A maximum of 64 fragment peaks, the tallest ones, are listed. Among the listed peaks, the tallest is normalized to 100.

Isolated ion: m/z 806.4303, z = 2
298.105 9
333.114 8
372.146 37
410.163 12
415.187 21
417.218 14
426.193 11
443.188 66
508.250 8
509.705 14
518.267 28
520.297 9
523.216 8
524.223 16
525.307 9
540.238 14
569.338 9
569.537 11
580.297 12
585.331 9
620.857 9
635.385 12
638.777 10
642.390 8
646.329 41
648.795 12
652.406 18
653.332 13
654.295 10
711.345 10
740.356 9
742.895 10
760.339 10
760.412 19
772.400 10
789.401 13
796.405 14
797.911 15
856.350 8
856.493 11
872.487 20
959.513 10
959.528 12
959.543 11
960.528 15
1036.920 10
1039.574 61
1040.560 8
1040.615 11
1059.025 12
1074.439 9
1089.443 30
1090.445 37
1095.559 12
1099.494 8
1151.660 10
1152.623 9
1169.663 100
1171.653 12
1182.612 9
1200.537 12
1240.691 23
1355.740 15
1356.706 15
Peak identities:
417.218	y4
518.267	y5
646.329	y6
872.487	y8
959.528	y9
1169.663	y11
585.331	y11 2+
1240.691	y12
620.857	y12 2+
1355.740	y13
372.146	b3
443.188	b4
540.238	b5
653.332	b6
740.356	b7
1151.660	y11-H2O
1152.623	y11-NH3
523.216	b5-NH3
797.911	p-NH3 2+
652.406	internal-PLSLLQ
960.528	y9 13C
Candidate peptides:
#1 [Carbamidomethyl]-AQDAPLSLLQTQGGR: 75%
Measured neutral mass: 1610.846 Da

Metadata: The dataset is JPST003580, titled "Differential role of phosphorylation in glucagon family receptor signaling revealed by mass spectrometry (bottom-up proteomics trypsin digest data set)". Taxon: Homo sapiens. Experimental condition: strain: FreeStyle 293-F; material: cells; treatment: vehicle (DMSO); time: 10 min. Proteolysis: trypsin.